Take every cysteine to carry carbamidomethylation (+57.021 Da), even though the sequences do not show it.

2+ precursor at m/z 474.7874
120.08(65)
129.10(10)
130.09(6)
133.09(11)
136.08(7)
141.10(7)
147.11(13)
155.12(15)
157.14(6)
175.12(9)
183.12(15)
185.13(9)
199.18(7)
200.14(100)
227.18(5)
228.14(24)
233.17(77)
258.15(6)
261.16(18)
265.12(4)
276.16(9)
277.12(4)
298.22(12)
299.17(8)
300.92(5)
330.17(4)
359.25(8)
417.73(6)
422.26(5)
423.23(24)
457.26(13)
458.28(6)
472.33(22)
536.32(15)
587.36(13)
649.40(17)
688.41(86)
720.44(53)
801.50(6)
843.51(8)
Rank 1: FITDILAR 98%
Mods: none
Matched intensity: 47%
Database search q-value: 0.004
Precursor neutral mass: 947.560 Da
Cleavage: one end was not made by the enzyme
Residues whose order the peaks leave open: L6-A7
Fragment assignments:
120.08 → F immonium
157.14 → int(LA-CO)
175.12 → y1
185.13 → int(LA)
199.18 → int(IL-CO)
227.18 → int(IL)
233.17 → a2
261.16 → b2
298.22 → int(ILA)
330.17 → int(ITD)
359.25 → y3
472.33 → y4
587.36 → y5
688.41 → y6
801.50 → y7
Likely interfering peptide: NIALLFEK [z=2] - y1 147.11, b2 228.14, y2 276.16, b3 299.17, y3 423.23, y4 536.32, y5 649.40, y6 720.44

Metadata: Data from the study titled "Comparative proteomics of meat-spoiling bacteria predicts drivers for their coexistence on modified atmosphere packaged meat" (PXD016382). Sample conditions: material: bacterial cells; medium: meat simulation medium; time: exponential growth phase. Protein digestion was performed with trypsin. Setup: Q Exactive HF-X, HCD.